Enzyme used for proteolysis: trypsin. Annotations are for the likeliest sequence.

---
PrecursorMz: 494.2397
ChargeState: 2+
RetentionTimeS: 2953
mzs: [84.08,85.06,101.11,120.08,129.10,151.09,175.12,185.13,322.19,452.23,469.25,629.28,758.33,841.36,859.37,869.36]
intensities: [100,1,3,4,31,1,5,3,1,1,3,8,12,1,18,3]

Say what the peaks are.
- immonium K-NH3, 84.08
- y6, 859.37
- y5, 758.33
- y4, 629.28
- y1, 175.12
- immonium F, 120.08
- a1, 101.11
- y3, 469.25
- y6-H2O, 841.36
- y2, 322.19
- y3-NH3, 452.23

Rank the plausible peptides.
KTEC(cam)FFR - 0.99